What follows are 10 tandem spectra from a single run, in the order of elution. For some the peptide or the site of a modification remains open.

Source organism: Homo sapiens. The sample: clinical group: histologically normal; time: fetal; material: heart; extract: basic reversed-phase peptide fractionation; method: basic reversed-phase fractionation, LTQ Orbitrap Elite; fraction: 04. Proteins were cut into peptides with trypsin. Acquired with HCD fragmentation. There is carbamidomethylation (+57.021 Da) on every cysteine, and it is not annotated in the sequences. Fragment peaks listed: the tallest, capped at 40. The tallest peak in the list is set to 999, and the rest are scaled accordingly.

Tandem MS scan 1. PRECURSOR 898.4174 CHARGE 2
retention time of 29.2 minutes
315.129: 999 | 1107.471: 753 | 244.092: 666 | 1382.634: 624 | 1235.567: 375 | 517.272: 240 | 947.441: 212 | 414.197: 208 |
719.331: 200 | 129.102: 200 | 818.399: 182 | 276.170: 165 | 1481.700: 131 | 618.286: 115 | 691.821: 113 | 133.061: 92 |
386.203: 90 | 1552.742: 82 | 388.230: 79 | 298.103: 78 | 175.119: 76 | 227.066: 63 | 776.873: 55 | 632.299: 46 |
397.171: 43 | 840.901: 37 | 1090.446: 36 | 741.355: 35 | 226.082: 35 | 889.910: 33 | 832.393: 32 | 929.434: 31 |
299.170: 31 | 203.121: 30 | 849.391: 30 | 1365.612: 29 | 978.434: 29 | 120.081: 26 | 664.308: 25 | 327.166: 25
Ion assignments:
ion	m/z
y1 +R	175.119
y3 +NV	388.230
y4 +E	517.272
y5 +D	632.299
y6 +S	719.331
y7 +V	818.399
y8 +E	947.441
y9 +C	1107.471
y10 +K	1235.567
y10^2	618.286
y11 +F	1382.634
y11^2	691.821
y12 +V	1481.700
y12^2	741.355
y13 +A	1552.742
y13^2	776.873
y14^2 +Q	840.901
b2 +DQ	244.092
b3 +A	315.129
b4 +V	414.197
b7 +FKC	849.391
b8 +E	978.434
y8-18	929.434
y9-17	1090.446
y11-17	1365.612
y14-17^2	832.393
b2-18	226.082
b2-17	227.066
b3-17	298.103
b4-17	397.171
a4	386.203
parent-17^2	889.910
internal FK	276.170
internal QAV	299.170
Imm-F	120.081
Sequence: DQAVFKCEVSDENVR
Posterior probability: 99%
Alternative assignments: n/a
Species: Homo sapiens

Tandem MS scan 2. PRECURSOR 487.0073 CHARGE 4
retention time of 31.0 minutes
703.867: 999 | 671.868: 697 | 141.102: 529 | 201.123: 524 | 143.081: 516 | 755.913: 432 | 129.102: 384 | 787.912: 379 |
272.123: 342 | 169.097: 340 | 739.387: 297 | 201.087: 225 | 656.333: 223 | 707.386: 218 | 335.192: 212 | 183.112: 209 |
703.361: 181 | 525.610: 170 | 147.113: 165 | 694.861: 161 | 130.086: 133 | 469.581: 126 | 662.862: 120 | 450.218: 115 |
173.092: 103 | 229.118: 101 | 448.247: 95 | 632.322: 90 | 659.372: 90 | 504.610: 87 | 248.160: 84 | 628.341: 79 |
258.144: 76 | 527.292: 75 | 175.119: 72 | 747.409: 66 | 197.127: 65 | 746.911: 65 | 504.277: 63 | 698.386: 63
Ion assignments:
ion	m/z
y1 +K	147.113
y2 +T	248.160
y3 +S	335.192
y4 +D	450.218
y12^2	703.867
y12^3	469.581
y13^2 +A	739.387
y14^2 +P	787.912
y14^3	525.610
b2 +AA	143.081
b3 +E	272.123
y1-18	129.102
y1-17	130.086
y12-64^2	671.868
y12-18^2	694.861
y13-64^2	707.386
y14-64^2	755.913
internal PA-28	141.102
internal PA	169.097
internal AE-28	173.092
internal LS-18	183.112
internal VP	197.127
internal AE	201.087
internal LS	201.123
internal EV	229.118
Sequence: AAEVPAPIRDLSM(+15.99)KDSTK
Posterior probability: 99%
Alternative assignments: n/a
Species: Homo sapiens

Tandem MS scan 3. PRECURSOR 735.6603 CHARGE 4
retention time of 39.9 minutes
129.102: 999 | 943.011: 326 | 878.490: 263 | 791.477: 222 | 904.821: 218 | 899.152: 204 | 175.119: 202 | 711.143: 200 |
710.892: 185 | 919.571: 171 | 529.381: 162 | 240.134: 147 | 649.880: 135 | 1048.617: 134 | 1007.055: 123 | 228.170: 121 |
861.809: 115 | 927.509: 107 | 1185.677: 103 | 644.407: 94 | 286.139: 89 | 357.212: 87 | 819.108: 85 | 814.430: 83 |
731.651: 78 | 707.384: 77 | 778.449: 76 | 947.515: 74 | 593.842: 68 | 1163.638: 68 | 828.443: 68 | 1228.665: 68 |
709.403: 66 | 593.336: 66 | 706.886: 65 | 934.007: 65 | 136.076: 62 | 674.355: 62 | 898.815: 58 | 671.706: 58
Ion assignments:
ion	m/z
y1 +R	175.119
y4 +LLK	529.381
y5 +D	644.407
y6 +F	791.477
y7 +K	919.571
y8 +E	1048.617
y9 +H	1185.677
y9^2	593.336
y10^2 +L	649.880
y12^2 +KE	778.449
y14^2 +AE	878.490
y15^2 +E	943.011
y16^2 +K	1007.055
y16^3	671.706
y17^3 +L	709.403
y19^2 +AE	1163.638
y20^3 +E	819.108
y21^3 +K	861.809
y22^3 +E	904.821
y23^3 +K	947.515
y23^4	710.892
b2 +VK	228.170
b3 +E	357.212
b7	814.430
b8 +L	927.509
b17^3	674.355
y15-18^2	934.007
y9^2 isotope	593.842
y23^4 isotope	711.143
Sequence: VKEKEAELKEAEKELHEKFDLLKR
Posterior probability: 99%
Alternative assignments: n/a
Species: Homo sapiens

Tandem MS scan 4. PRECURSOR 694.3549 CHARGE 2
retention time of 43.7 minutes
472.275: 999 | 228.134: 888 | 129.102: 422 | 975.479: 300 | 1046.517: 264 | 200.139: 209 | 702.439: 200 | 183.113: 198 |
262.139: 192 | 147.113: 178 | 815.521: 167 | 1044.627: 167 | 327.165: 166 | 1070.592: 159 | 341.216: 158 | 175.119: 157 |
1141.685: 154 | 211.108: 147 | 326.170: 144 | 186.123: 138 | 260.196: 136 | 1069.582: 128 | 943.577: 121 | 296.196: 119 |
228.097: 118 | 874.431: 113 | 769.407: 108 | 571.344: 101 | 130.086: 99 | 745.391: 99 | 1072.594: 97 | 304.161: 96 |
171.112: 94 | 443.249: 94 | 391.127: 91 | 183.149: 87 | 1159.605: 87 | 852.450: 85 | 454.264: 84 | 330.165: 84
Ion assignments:
ion	m/z
y1 +K	147.113
y2 +D	262.139
y4 +PL	472.275
y6 +CL	745.391
y7 +E	874.431
y8 +T	975.479
y9 +A	1046.517
y10 +L	1159.605
b2 +LN	228.134
b3 +L	341.216
y1-18	129.102
y1-17	130.086
y4-18	454.264
b2-17	211.108
a2	200.139
internal PLD	326.170
internal TEC	391.127
Sequence: LNLATECLPLDK as its M+1 isotope
Posterior probability: 90%
Alternative assignments: n/a
Species: Homo sapiens

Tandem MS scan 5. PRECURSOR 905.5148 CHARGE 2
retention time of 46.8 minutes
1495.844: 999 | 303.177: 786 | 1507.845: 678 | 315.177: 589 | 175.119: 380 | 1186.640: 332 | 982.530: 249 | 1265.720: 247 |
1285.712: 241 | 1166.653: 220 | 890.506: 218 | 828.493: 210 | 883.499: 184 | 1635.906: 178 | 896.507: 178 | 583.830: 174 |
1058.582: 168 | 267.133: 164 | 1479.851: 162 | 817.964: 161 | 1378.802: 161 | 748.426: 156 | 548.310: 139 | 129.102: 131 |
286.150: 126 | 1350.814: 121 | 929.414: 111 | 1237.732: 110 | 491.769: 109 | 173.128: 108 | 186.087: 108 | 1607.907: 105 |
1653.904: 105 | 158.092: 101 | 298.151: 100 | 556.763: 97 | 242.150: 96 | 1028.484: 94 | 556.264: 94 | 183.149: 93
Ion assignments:
ion	m/z
y1 +R	175.119
y2 +Q	303.177
y7	828.493
y9 +TE	1058.582
y10 +Q	1186.640
y11 +V	1285.712
y13 +PL	1495.844
y13^2	748.426
b3 +SAR	315.177
b9	982.530
b9^2	491.769
b10^2 +L	548.310
b11 +A	1166.653
b11^2	583.830
b12 +V	1265.720
b13 +L	1378.802
b14 +E	1507.845
b15 +Q	1635.906
y1-17	158.092
y2-17	286.150
y14-17^2	817.964
b3-17	298.151
a12	1237.732
a13	1350.814
a14	1479.851
a15	1607.907
parent-18^2	896.507
Sequence: SARPLVQTELAVLEQR
Posterior probability: 99%
Alternative assignments: n/a
Species: Homo sapiens

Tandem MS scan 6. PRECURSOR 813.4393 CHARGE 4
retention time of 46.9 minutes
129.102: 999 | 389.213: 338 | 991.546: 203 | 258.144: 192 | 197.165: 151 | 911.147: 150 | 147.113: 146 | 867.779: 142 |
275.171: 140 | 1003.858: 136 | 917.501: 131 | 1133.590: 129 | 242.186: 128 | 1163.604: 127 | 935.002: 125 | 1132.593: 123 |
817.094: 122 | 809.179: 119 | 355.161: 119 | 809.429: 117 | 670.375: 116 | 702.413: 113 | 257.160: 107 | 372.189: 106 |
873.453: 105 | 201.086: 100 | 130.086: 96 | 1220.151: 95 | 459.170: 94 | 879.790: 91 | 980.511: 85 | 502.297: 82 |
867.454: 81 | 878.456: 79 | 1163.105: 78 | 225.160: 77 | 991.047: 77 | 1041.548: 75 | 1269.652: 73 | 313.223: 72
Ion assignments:
ion	m/z
y1 +K	147.113
y2 +Q	275.171
y3 +N	389.213
y4 +I	502.297
y6 +SL	702.413
y8 +NT	917.501
y10 +SQ	1132.593
y11 +H	1269.652
y20^2	1163.604
y21^2 +I	1220.151
y26^3	1003.858
y27^3 +L	1041.548
b2 +KL	242.186
b3 +A	313.223
b15^2	878.456
b16^2 +L	935.002
b17^2 +L	991.546
y1-18	129.102
y1-17	130.086
y2-18	257.160
y2-17	258.144
y3-17	372.189
b2-17	225.160
parent-17^4	809.179
internal AE	201.086
parent-17^4 isotope	809.429
y10 isotope	1133.590
Sequence: KLAEQELIETSERVQ(+0.98)LLHSQNTSLINQK
Posterior probability: 85%
Alternative assignments: KLAEQ(+0.98)ELIETSERVQLLHSQNTSLINQK [15%]
Positional isomers that this scan does not fully resolve.

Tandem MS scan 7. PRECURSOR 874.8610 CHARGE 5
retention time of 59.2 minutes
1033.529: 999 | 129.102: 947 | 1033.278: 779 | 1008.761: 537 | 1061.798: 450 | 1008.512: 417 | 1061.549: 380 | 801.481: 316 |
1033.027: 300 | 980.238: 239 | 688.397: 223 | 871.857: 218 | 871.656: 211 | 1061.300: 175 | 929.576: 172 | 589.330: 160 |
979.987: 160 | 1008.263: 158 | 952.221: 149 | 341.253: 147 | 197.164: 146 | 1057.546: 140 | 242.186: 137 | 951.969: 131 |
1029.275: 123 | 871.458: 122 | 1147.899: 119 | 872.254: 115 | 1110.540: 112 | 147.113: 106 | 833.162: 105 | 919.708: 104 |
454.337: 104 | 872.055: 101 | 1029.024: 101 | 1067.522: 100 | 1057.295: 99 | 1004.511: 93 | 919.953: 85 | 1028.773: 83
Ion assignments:
ion	m/z
y1 +K	147.113
y5	589.330
y6 +V	688.397
y7 +I	801.481
y8 +K	929.576
b2 +KL	242.186
b3 +V	341.253
b4 +I	454.337
b30^3	1147.899
y1-18	129.102
parent-17^5	871.458
parent-17^5 isotope	871.656
parent-17^5 2nd isotope	871.857
parent-17^5 3rd isotope	872.055
Sequence: KLVILEGELERSEERAEVAESKCGDLEEELKIVTNNLK
Posterior probability: 60%
Alternative assignments: n/a

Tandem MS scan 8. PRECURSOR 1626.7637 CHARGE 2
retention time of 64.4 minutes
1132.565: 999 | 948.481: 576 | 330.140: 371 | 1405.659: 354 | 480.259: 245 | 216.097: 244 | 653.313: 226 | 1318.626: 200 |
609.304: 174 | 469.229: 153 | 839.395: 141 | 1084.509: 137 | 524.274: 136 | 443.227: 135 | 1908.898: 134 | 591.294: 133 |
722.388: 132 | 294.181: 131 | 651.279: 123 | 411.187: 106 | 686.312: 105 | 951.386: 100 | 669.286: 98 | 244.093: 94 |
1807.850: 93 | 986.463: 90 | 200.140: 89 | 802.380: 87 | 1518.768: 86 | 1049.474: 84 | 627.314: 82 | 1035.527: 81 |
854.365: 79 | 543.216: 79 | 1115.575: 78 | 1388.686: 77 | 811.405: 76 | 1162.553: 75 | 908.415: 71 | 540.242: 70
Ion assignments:
ion	m/z
y2 +FK	294.181
y3 +W	480.259
y4 +E	609.304
y5 +I	722.388
y7 +PE	948.481
y8 +S	1035.527
y9 +P	1132.565
y11 +GE	1318.626
y12 +S	1405.659
y13 +I	1518.768
y15 +CE	1807.850
y16 +T	1908.898
b2 +SQ	216.097
b3 +N	330.140
b4 +I	443.227
b6 +NE	686.312
b10	1084.509
y4-18	591.294
b5-17	540.242
b6-17	669.286
b8-17	854.365
internal NE	244.093
internal EPSP	411.187
internal PEIE	469.229
internal PSPEI	524.274
internal PSPEIE	653.313
internal PEIEWF	802.380
Sequence: SQNINEGQNVLFTCEISGEPSPEIEWFK
Posterior probability: 99%
Alternative assignments: n/a
Species: Homo sapiens

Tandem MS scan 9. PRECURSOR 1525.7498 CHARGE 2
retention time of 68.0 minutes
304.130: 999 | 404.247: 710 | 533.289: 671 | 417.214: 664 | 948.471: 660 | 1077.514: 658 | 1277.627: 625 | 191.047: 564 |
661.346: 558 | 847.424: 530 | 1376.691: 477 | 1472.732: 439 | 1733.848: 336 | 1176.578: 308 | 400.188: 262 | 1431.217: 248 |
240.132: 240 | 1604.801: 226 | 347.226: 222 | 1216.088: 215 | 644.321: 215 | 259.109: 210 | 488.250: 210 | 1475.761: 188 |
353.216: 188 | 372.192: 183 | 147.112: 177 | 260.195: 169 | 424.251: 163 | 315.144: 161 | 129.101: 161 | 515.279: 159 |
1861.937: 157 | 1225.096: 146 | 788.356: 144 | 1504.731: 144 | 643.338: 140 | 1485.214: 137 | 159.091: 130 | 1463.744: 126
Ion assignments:
ion	m/z
y1 +K	147.112
y2 +L	260.195
y3 +S	347.226
y4 +G	404.247
y5 +E	533.289
y6 +Q	661.346
y7 +W	847.424
y8 +T	948.471
y9 +E	1077.514
y10 +V	1176.578
y11 +T	1277.627
y12 +V	1376.691
y13 +V	1475.761
y14 +E	1604.801
y15 +E	1733.848
y16 +K	1861.937
b1 +(+43.01)-M(+15.99)	191.047
b2 +L	304.130
b3 +L	417.214
b4 +A	488.250
b7 +DQG	788.356
y1-18	129.101
y5-18	515.279
y6-18	643.338
y6-17	644.321
y21-17^2	1216.088
b2-64	240.132
b3-64	353.216
b4-64	424.251
internal WQ	315.144
Imm-W	159.091
Sequence: (+43.01)-M(+15.99)LLADQGQSWKEEVVTVETWQEGSLK
Posterior probability: 99%
Alternative assignments: n/a
Species: Homo sapiens

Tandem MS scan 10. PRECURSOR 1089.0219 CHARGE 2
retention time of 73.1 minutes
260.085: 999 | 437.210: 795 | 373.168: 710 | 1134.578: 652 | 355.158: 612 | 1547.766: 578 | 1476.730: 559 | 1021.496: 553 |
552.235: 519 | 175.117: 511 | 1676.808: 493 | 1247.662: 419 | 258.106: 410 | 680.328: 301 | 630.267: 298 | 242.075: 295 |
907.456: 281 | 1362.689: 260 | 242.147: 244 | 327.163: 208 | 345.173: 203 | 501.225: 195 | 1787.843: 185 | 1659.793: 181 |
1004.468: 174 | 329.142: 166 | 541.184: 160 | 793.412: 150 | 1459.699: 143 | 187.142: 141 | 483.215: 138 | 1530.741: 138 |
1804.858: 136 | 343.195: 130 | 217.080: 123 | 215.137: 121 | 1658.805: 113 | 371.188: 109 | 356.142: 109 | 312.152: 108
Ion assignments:
ion	m/z
y1 +R	175.117
y3 +FD	437.210
y4 +D	552.235
y5 +K	680.328
y6 +L	793.412
y7 +N	907.456
y8 +N	1021.496
y9 +L	1134.578
y10 +I	1247.662
y11 +D	1362.689
y12 +N	1476.730
y13 +A	1547.766
y14 +E	1676.808
y15 +Q	1804.858
b2 +(+43.01)-DT	260.085
b3 +L	373.168
b4 +Q	501.225
b5 +E	630.267
y8-17	1004.468
y12-17	1459.699
y13-17	1530.741
y14-18	1658.805
y14-17	1659.793
y15-17	1787.843
b2-18	242.075
b3-18	355.158
b4-18	483.215
a3	345.173
internal TL-28	187.142
internal TL	215.137
internal LQ	242.147
internal QE	258.106
internal QEA	329.142
internal TLQ	343.195
internal LQE	371.188
Sequence: (+43.01)-DTLQEANDILNNLKDFDR
Posterior probability: 90%
Alternative assignments: n/a
Species: Homo sapiens